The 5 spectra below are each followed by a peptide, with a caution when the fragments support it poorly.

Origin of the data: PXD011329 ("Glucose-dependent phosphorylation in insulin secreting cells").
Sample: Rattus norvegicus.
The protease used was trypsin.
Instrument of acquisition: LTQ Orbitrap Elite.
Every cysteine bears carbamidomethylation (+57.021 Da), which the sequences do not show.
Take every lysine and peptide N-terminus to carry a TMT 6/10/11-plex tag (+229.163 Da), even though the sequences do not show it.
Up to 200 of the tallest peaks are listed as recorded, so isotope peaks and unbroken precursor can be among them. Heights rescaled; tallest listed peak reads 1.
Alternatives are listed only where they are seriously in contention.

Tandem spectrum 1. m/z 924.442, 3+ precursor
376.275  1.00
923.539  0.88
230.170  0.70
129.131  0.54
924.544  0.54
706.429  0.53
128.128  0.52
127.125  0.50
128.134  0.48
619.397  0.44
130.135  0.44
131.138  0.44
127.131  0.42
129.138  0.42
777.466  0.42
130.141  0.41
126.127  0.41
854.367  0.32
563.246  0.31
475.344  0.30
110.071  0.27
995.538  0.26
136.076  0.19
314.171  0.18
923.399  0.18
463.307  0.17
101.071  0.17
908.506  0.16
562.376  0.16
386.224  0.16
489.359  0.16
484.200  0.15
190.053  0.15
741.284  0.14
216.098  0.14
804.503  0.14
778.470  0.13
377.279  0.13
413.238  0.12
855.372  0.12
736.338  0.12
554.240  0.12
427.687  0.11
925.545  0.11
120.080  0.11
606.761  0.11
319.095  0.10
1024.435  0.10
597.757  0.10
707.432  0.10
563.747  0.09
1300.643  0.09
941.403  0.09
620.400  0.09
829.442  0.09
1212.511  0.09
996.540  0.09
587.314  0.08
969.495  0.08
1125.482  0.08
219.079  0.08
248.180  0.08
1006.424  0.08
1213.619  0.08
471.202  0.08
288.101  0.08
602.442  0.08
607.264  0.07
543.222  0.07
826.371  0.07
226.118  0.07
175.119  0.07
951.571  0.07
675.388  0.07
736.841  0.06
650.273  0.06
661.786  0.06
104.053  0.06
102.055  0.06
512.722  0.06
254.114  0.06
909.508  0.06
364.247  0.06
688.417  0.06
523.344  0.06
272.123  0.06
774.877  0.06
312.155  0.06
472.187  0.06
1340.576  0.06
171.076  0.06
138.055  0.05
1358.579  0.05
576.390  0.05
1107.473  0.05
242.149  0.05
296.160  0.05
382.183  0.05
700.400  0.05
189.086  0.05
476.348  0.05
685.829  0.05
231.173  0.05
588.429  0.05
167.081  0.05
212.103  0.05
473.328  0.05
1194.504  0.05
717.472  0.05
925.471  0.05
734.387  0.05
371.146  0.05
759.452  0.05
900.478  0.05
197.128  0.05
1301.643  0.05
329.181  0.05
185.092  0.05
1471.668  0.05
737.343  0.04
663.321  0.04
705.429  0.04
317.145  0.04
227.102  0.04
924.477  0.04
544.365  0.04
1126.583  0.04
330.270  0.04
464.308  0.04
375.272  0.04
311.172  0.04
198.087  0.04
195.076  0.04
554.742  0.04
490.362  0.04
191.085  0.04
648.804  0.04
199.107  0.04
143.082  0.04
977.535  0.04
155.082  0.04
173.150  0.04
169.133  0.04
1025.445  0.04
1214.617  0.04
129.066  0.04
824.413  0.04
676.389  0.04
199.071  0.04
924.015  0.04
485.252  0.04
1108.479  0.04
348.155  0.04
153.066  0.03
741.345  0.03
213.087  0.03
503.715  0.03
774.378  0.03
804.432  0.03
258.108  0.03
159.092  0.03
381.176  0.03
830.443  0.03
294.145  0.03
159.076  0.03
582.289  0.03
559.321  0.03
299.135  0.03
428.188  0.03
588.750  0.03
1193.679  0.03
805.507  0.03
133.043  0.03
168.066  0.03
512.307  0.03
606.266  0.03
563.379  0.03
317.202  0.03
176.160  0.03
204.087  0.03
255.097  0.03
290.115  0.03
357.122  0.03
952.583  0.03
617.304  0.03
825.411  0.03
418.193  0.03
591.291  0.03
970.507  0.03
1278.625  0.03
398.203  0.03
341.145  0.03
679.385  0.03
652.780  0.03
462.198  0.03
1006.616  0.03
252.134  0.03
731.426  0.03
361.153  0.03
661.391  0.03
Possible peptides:
1) SS(ph)PCLSTTSQLSSMSMASGSVK - 0.75
2) S(ph)SPCLSTTSQLSSMSMASGSVK - 0.25
Too few site-determining ions to place the modification firmly.
Fragment matches for the first candidate: immonium Q 101.071, immonium M 104.053, reporter ion 126.127, reporter ion 127.125, reporter ion 127.131, reporter ion 128.128, reporter ion 128.134, reporter ion 129.131, reporter ion 129.138, reporter ion 130.135, reporter ion 130.141, reporter ion 131.138, immonium C(cam) 133.043, internal AS 159.076, internal ST-18 171.076, internal ST 189.086, internal SM-28 191.085, internal SQ-18 198.087, internal SQ 216.098, internal SM 219.079, intact tag 230.170, intact tag M+1 231.173, internal QL 242.149, internal SMA 290.115, internal TSQ-18 299.135, internal SQL-18 311.172, internal TSQ 317.145, b1 317.202, internal SQL 329.181, internal CLS 361.153, y1 376.275, y1 M+1 377.279, b2-98 386.224, internal TTSQ 418.193, internal CLST 462.198, y2 475.344, y2 M+1 476.348, b2 484.200, y3-18 544.365, y3 562.376, b3-18 563.246, y3 M+1 563.379, y4 619.397, y4 M+1 620.400, y5-18 688.417, y5 706.429, y5 M+1 707.432, b4 741.284, y6-18 759.452, y6 777.466, y6 M+1 778.470, a5 826.371, b5 854.367, b5 M+1 855.372, y7 908.506, y7 M+1 909.508, b6 941.403, y8-18 977.535, y8 995.538, y8 M+1 996.540, b7-18 1024.435, b7-18 M+1 1025.445, b8-18 1125.482, y9 1126.583, b9-18 1212.511, y10 1213.619, y10 M+1 1214.617, y11 1300.643, y11 M+1 1301.643, b10-18 1340.576, b10 1358.579, b11 1471.668

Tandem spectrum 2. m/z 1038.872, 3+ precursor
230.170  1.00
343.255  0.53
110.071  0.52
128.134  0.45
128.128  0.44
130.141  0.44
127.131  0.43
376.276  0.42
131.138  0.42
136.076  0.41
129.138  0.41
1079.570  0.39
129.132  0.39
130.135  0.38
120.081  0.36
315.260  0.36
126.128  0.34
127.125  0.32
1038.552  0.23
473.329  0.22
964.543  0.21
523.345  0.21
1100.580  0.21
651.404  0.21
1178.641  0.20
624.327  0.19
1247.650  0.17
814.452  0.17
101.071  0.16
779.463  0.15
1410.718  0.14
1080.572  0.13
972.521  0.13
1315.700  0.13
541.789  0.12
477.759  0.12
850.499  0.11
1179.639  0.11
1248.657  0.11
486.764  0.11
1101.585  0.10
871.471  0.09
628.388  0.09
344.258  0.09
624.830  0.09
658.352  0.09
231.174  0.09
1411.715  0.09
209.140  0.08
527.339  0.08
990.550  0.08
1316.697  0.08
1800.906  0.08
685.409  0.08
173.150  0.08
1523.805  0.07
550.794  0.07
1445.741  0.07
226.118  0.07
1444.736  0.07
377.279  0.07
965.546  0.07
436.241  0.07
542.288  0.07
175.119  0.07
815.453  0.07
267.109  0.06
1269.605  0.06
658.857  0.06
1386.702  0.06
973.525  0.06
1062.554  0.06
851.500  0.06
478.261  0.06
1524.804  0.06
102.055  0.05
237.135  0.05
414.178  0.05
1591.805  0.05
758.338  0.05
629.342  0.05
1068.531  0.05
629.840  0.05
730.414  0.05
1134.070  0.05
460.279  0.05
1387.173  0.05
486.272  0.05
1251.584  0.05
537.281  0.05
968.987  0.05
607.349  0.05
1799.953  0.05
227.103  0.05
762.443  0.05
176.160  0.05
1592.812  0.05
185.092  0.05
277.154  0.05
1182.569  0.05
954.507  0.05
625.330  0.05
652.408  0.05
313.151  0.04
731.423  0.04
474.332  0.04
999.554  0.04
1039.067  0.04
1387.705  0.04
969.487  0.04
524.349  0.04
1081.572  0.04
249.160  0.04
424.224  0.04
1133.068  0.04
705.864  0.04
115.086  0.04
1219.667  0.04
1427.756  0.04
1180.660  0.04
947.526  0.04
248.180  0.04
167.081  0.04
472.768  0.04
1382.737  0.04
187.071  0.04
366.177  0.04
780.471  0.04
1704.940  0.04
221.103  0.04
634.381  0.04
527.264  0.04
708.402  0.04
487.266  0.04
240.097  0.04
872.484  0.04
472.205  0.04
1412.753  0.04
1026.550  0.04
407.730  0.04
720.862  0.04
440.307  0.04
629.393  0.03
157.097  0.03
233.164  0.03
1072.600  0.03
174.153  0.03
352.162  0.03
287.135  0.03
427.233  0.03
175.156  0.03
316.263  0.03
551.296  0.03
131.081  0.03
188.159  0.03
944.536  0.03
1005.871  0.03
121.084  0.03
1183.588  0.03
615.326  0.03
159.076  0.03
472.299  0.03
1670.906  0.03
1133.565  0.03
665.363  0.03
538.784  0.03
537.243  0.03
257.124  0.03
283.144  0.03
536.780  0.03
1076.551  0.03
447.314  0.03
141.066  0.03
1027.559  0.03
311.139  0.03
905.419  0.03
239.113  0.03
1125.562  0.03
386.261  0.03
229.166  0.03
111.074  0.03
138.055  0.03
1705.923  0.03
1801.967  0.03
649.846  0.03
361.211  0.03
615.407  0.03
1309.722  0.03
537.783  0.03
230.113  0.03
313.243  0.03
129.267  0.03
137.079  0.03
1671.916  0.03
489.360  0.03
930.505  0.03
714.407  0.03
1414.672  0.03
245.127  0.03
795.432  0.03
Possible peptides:
1) LPSTGEGTQFYLFEHVDNAQQFK - 0.99
PTMs: only the fixed ones | Elemental formula: C137[13C]8H214N32[15N]2O42 | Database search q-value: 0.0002
Fragment matches: immonium Q 101.071, immonium E 102.055, immonium H 110.071, immonium H M+1 111.074, immonium F 120.081, immonium F M+1 121.084, reporter ion 126.128, reporter ion 127.125, reporter ion 127.131, reporter ion 128.128, reporter ion 128.134, reporter ion 129.132, reporter ion 129.138, reporter ion 130.135, reporter ion 130.141, internal TG-28 131.081, reporter ion 131.138, immonium Y 136.076, immonium Y M+1 137.079, internal TG-18 141.066, internal PS-28 157.097, internal TG 159.076, internal PS-18 167.081, internal PS 185.092, internal GE 187.071, internal HV-28 209.140, internal TQ 230.113, intact tag 230.170, intact tag M+1 231.174, internal HV 237.135, internal EH-28 239.113, internal YL-28 249.160, internal QQ 257.124, internal EH 267.109, internal YL 277.154, internal FY-28 283.144, internal GTQ 287.135, internal FY 311.139, a1 315.260, a1 M+1 316.263, b1 343.255, b1 M+1 344.258, internal HVD 352.162, internal EHV 366.177, y1 376.276, y1 M+1 377.279, internal FEH 414.178, internal FYL 424.224, b2 440.307, internal PSTGE 472.205, y2 523.345, y2 M+1 524.349, internal LFEH 527.264, b3 527.339, b4 628.388, b4 M+1 629.393, y3-17 634.381, y3 651.404, y3 M+1 652.408, y9^2 658.352, y9^2 M+1 658.857, b5 685.409, y4-17 762.443, y4 779.463, y4 M+1 780.471, b6 814.452, b6 M+1 815.453, y5 850.499, y5 M+1 851.500, b7 871.471, b8-18 954.507, y6 964.543, y6 M+1 965.546, b15^2 968.987, b15^2 M+1 969.487, b8 972.521, b8 M+1 973.525, y7 1079.570, y7 M+1 1080.572, y7 M+2 1081.572, b9 1100.580, b9 M+1 1101.585, y8 1178.641, y8 M+1 1179.639, b10 1247.650, b10 M+1 1248.657, y9 1315.700, y9 M+1 1316.697, b11 1410.718, b11 M+1 1411.715, y10 1444.736, y10 M+1 1445.741, b12 1523.805, b12 M+1 1524.804, y11 1591.805, y11 M+1 1592.812

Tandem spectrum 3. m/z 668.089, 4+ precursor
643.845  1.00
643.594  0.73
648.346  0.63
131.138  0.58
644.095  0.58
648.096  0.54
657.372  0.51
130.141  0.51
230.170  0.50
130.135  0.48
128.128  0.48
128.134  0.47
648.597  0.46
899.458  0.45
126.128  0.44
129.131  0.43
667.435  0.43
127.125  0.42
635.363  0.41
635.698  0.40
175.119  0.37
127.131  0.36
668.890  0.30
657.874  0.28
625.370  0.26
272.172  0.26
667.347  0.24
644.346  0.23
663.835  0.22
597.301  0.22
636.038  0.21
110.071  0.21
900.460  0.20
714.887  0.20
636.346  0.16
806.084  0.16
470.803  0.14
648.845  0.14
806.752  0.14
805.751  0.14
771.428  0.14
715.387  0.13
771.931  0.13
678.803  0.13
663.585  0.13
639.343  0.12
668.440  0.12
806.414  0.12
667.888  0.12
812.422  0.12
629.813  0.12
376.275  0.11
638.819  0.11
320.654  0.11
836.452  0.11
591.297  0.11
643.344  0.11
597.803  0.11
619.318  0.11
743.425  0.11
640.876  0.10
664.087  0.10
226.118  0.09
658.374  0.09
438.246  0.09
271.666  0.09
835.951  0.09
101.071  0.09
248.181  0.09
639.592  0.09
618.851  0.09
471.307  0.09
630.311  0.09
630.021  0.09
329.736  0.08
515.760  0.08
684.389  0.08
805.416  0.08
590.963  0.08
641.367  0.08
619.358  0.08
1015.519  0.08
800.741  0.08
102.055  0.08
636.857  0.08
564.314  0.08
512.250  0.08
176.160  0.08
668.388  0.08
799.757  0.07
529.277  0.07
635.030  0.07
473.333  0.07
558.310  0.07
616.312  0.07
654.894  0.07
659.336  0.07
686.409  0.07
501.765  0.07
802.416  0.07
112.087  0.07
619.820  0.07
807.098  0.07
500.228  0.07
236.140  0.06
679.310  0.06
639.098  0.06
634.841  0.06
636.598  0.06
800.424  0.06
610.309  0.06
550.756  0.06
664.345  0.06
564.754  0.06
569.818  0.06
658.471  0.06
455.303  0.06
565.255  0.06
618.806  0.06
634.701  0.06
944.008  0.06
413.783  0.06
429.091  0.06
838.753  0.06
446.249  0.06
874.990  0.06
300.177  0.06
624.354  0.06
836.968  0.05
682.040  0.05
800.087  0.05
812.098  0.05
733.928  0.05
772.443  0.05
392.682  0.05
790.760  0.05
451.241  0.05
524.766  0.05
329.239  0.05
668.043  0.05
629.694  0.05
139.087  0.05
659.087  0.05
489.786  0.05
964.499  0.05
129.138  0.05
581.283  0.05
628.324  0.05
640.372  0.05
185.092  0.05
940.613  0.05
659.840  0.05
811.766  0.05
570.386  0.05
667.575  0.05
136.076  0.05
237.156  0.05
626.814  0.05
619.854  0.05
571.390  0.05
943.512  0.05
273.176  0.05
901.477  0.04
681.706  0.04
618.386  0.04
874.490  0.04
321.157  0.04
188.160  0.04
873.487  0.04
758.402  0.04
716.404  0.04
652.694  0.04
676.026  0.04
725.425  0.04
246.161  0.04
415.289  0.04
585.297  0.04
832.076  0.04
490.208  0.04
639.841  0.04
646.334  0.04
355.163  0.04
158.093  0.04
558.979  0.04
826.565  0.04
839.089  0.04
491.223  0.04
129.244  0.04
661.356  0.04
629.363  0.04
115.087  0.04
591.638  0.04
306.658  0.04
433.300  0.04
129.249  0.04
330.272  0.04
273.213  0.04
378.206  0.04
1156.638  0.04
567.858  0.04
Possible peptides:
1) S(ph)RSGSSQELDGKPSVSPQER - 0.65
2) SRS(ph)GSSQELDGKPSVSPQER - 0.30
Too few site-determining ions to place the modification firmly.
Fragment matches for the first candidate: immonium Q 101.071, immonium E 102.055, immonium R-17 112.087, reporter ion 126.128, reporter ion 127.125, reporter ion 127.131, reporter ion 128.128, reporter ion 128.134, reporter ion 129.131, reporter ion 129.138, reporter ion 130.135, reporter ion 130.141, reporter ion 131.138, y1-17 158.093, y1 175.119, intact tag 230.170, b3-98^2 271.666, b4-98^2 300.177, b3^2 320.654, b3^2 M+1 321.157, internal PQE 355.163, b5^2 392.682, b7-98^2 451.241, b7-18^2 491.223, b7^2 500.228, y4-17 512.250, b8-98^2 515.760, y4 529.277, b8^2 564.754, b8^2 M+1 565.255, b12^3 590.963, b12^3 M+1 591.297, y5 616.312, b10-98^2 629.813, b10-98^2 M+1 630.311, precursor-98^4 643.594, precursor-98^4 M+1 643.845, precursor-98^4 M+2 644.095, precursor-98^4 M+3 644.346, y10^2 657.372, y10^2 M+1 657.874, y10^2 M+2 658.374, precursor-18^4 663.585, precursor-17^4 663.835, precursor-17^4 M+1 664.087, b10^2 678.803, b10^2 M+1 679.310, y11^2 714.887, y11^2 M+1 715.387, y19^3 758.402, y12^2 771.428, y12^2 M+1 771.931, y7 802.416, y13^2 835.951, y13^2 M+1 836.452, y8 899.458, y8 M+1 900.460, b7-98 901.477, y17^2 1015.519

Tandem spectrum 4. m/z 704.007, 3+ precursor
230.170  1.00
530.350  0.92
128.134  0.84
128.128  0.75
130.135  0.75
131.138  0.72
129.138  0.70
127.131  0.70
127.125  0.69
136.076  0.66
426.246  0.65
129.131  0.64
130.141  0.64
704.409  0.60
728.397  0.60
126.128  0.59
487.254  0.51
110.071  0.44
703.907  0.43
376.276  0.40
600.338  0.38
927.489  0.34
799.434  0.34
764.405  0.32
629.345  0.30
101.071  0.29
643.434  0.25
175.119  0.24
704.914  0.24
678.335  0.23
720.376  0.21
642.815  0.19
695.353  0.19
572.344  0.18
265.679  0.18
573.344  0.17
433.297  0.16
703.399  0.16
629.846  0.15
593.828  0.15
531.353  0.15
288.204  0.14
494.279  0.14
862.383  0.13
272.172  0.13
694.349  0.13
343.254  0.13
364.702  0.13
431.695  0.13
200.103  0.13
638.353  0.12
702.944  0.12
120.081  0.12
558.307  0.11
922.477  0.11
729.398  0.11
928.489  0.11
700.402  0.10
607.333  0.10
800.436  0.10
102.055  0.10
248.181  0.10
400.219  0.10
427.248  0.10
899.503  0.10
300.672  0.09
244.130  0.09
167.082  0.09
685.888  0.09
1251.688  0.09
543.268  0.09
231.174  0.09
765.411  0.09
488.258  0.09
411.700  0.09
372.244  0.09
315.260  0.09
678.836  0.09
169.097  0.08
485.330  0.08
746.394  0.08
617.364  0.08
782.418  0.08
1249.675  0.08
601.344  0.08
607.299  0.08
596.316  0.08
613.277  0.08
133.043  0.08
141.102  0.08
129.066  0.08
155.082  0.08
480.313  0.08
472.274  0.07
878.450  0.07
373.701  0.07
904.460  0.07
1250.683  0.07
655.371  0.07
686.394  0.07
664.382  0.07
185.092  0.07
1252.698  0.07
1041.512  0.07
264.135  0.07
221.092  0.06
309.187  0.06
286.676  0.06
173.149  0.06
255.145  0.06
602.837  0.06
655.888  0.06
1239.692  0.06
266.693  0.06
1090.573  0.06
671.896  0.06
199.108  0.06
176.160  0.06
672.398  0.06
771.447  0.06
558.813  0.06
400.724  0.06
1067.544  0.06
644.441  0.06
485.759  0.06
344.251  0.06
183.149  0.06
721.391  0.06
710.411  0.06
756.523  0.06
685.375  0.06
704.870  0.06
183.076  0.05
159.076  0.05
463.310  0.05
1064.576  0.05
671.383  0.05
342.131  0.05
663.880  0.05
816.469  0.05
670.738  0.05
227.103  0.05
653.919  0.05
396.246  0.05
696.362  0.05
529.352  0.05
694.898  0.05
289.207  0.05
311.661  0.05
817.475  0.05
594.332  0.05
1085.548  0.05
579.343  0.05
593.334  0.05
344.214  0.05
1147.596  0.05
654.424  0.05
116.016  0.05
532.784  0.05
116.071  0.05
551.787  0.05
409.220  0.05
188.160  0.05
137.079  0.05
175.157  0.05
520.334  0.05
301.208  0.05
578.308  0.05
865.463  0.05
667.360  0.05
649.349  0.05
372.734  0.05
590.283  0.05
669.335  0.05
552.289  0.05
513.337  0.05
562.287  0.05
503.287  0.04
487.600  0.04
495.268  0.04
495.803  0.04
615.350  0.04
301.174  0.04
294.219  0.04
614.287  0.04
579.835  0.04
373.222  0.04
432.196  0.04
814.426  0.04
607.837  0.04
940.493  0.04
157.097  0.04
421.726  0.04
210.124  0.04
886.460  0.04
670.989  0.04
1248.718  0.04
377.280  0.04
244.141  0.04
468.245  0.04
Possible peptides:
1) PCIQAQYGTPATS(ph)PGPR - 0.90
2) PCIQAQYGTPAT(ph)SPGPR - 0.05
Too few site-determining ions to place the modification firmly.
PTMs: phosphorylation on S13 | Elemental formula: C85[13C]4H142N24[15N]O30PS
Fragment matches for the first candidate: immonium Q 101.071, reporter ion 126.128, reporter ion 127.125, reporter ion 127.131, reporter ion 128.128, reporter ion 128.134, reporter ion 129.131, reporter ion 129.138, reporter ion 130.135, reporter ion 130.141, reporter ion 131.138, immonium C(cam) 133.043, immonium Y 136.076, immonium Y M+1 137.079, y1 175.119, intact tag 230.170, intact tag M+1 231.174, y2-17 255.145, y2 272.172, y4-17 409.220, y4 426.246, y4 M+1 427.248, y8^2 431.695, y8^2 M+1 432.196, b2 487.254, b2 M+1 488.258, y5-98 495.268, y11-98^2 543.268, a3 572.344, y6-98 596.316, b3 600.338, b3 M+1 601.344, y12-98^2 607.299, y13-98^2 642.815, a4 700.402, b4 728.397, b4 M+1 729.398, y8-98 764.405, y8-98 M+1 765.411, b5 799.434, b5 M+1 800.436, y8 862.383, a6 899.503, y10-98 922.477, b6 927.489, b6 M+1 928.489, y11-98 1085.548

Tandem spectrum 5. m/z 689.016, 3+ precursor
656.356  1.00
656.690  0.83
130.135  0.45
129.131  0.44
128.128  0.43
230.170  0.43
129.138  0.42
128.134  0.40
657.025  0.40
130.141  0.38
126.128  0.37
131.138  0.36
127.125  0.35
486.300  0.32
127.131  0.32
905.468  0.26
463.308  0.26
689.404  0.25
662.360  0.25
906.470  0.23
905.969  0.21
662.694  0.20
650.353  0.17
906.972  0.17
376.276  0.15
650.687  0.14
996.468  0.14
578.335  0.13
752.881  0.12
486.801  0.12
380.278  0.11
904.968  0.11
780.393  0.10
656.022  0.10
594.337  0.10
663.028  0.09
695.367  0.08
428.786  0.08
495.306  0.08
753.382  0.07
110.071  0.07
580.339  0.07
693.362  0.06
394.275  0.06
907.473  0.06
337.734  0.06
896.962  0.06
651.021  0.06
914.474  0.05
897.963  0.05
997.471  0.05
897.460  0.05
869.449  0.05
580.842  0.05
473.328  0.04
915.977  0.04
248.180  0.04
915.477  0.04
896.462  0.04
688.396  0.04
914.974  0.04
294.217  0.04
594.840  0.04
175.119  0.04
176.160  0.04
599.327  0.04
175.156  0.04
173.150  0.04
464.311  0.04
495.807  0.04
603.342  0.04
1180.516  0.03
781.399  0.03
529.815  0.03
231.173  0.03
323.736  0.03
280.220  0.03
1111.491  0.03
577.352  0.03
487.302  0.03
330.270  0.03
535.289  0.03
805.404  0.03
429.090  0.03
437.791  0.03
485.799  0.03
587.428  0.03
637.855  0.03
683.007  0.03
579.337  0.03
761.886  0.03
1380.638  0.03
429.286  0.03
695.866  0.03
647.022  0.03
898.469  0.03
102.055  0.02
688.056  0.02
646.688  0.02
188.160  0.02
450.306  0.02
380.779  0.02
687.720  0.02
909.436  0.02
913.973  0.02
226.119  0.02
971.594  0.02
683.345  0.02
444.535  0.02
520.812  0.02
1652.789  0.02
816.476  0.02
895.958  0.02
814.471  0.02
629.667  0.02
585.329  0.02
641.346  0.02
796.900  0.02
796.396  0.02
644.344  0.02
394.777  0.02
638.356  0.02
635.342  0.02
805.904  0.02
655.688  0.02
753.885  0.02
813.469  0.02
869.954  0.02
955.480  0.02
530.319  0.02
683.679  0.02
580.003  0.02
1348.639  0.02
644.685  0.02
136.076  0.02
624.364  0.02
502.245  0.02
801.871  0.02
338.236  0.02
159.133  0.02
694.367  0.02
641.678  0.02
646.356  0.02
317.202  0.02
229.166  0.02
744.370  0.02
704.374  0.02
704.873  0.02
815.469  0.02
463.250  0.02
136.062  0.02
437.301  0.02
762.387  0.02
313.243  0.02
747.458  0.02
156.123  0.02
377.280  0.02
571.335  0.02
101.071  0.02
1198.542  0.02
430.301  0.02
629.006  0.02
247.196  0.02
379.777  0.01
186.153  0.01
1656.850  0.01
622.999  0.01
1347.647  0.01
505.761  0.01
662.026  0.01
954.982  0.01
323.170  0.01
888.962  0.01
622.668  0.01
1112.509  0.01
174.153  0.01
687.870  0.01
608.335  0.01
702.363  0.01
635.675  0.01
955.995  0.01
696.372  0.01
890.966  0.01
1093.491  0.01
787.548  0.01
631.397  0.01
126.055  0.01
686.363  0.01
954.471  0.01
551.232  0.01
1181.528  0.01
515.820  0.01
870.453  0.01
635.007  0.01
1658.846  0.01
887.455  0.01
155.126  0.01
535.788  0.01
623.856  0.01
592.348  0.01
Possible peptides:
1) KSLS(ph)DSESDDSK - 0.99
PTMs: phosphorylation on S4 | Elemental formula: C74[13C]12H145N17[15N]3O35P | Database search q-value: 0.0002
Fragment matches: immonium E 102.055, reporter ion 126.128, reporter ion 127.125, reporter ion 127.131, reporter ion 128.128, reporter ion 128.134, reporter ion 129.131, reporter ion 129.138, reporter ion 130.135, reporter ion 130.141, reporter ion 131.138, intact tag 230.170, intact tag M+1 231.173, b1^2 294.217, b2^2 337.734, b2^2 M+1 338.236, y1 376.276, y1 M+1 377.280, b3^2 394.275, b3^2 M+1 394.777, b4-98^2 428.786, b4-98^2 M+1 429.286, y2 463.308, y2 M+1 464.311, b5-98^2 486.300, b5-98^2 M+1 486.801, b5-98^2 M+2 487.302, b6-98^2 529.815, b6-98^2 M+1 530.319, b5^2 535.289, b5^2 M+1 535.788, y3 578.335, y3 M+1 579.337, b1 587.428, b7-98^2 594.337, b7-98^2 M+1 594.840, b8-98^2 637.855, b8-98^2 M+1 638.356, precursor-98^3 656.356, precursor-98^3 M+1 656.690, precursor-98^3 M+2 657.025, precursor-18^3 683.007, precursor-18^3 M+1 683.345, precursor-18^3 M+2 683.679, y4 693.362, y4 M+1 694.367, b9-98^2 695.367, b9-98^2 M+1 695.866, b9-98^2 M+2 696.372, b10-98^2 752.881, b10-98^2 M+1 753.382, b10-98^2 M+2 753.885, y5 780.393, y5 M+1 781.399, b3 787.548, b11-98^2 796.396, b11-98^2 M+1 796.900, b10^2 801.871, y6 909.436, b5-98 971.594, y7 996.468, y7 M+1 997.471, y8-18 1093.491, y8 1111.491, y9-98 1180.516, y9-98 M+1 1181.528, y11-98 1380.638